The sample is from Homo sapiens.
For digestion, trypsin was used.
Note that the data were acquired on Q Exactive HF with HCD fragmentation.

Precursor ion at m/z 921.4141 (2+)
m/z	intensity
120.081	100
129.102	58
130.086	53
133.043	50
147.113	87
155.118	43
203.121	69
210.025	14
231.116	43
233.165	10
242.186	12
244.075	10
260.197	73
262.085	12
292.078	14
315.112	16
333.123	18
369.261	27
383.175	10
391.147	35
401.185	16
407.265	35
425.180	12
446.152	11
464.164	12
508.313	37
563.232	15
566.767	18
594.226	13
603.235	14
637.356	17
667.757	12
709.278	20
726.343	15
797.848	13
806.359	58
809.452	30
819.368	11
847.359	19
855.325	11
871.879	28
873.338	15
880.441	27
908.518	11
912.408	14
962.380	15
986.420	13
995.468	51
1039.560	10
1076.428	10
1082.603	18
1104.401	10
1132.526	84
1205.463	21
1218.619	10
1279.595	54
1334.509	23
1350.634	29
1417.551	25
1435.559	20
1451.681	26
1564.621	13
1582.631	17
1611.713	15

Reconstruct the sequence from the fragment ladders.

The precursor sits at m/z 921.4141 with charge 2+, so the neutral mass is 1840.814 Da.

The y series is read from the C-terminus and starts from water plus a proton (19.018):
y1 147.113: +128.095 = K
y2 260.197: +113.084 = L/I
y3 407.265: +147.068 = F
y4 508.313: +101.048 = T
y5 637.356: +129.043 = E
y7 880.441: +243.085 = perhaps D + Q, or E + N, or G + W (order unknown)
y8 995.468: +115.027 = D
y9 1132.526: +137.058 = H
y10 1279.595: +147.069 = F
y11 1350.634: +71.039 = A
y12 1451.681: +101.047 = T
y13 1611.713: +160.032 = C(+57.02)
Remaining mass between the last y ion and MH+: 230.11 = perhaps E + T, or M + V (order unknown)

The b-ion series, read from the N-terminus, with a start of 1.007 (one proton):
b2 231.116: +230.109 = perhaps E + T, or M + V (order unknown)
b3 391.147: +160.031 = C(+57.02)
b5 563.232: +172.085 = perhaps A + T (order unknown)
b7 847.359: +284.127 = perhaps F + H (order unknown)
b8 962.380: +115.021 = D
b9 1076.428: +114.048 = N
b10 1205.463: +129.035 = E
b11 1334.509: +129.046 = E
b12 1435.559: +101.050 = T
b13 1582.631: +147.072 = F
From the final b ion to the whole peptide (MH+ minus water): 241.18 = perhaps K + L/I (order unknown)

That gives [230.109]C(cam)TAFHDNEETFLK; these steps do not settle the rest. L stands for leucine or isoleucine, which have the same mass.

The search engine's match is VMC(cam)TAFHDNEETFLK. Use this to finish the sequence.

230.109: VM, 230.109 by calculation
Its calculated mass is 1840.812 Da, and the precursor gives 1840.814.

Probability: 0.99
Labelled peaks: y1 147.11, y2 260.20, y3 407.27, y4 508.31, y5 637.36, y7 880.44, y8 995.47, y9 1132.53, y9^2 566.77, y10 1279.60, y11 1350.63, y12 1451.68, y12^2 726.34, y13 1611.71, y13^2 806.36, y14^2 871.88, b2 231.12, b3 391.15, b5 563.23, b7 847.36, b8 962.38, b9 1076.43, b10 1205.46, b10^2 603.24, b11 1334.51, b11^2 667.76, b12 1435.56, b13 1582.63, y1-H2O 129.10, y1-NH3 130.09, y2-H2O 242.19, y13-NH3^2 797.85, b12-H2O 1417.55, b12-H2O^2 709.28, b13-H2O 1564.62, a2 203.12, a7 819.37, p-H2O^2 912.41, internal C(cam)T-H2O 244.08, internal C(cam)T 262.09, internal MC(cam) 292.08, internal C(cam)TA-H2O 315.11, internal C(cam)TA 333.12, internal MC(cam)TA 464.16, immonium F 120.08, immonium C(cam) 133.04